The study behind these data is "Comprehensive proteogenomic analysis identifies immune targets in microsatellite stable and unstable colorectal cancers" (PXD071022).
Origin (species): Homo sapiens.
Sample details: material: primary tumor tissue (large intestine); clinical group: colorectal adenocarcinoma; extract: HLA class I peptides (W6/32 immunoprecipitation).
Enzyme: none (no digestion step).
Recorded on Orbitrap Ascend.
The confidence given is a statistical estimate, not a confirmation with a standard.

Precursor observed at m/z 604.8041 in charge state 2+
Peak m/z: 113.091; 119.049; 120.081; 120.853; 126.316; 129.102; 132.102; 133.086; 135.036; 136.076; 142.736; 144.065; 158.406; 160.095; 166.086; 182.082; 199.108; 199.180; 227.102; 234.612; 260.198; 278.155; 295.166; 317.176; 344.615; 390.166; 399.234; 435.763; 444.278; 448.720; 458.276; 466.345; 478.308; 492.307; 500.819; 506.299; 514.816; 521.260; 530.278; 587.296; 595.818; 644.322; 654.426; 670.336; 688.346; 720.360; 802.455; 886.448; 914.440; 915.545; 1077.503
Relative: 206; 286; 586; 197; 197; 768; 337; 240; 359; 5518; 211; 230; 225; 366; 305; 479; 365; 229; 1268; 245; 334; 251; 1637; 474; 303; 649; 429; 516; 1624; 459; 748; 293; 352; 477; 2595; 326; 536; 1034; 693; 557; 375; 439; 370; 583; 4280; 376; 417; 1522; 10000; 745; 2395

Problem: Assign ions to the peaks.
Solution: y1 (132.102); Y immonium (136.076); int. TP (199.108); int. PE (227.102); y2 (295.166); int. PEY (390.166); b3 (399.234); b8-H2O 2+ (448.720); y4 (521.260); b4 (530.278); b5 (587.296); b6-H2O (670.336); b6 (688.346); a8 (886.448); b8 (914.440); b9 (1077.503)

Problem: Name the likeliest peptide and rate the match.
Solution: REIMGTPEYL
How sure: 0.99
Runners-up: none close

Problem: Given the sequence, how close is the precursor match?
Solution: Expected m/z 604.8026; deviation +2.4 ppm.

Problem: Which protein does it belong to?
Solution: Serine/threonine-protein kinase 17B (STK17B, O94768), residues 193 to 202.

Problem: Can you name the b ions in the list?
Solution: b3, b4, b5, b6, b8 and b9.

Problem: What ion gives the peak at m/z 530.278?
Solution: m/z 530.278: b4, the first 4 residues (REIM), charge 1+.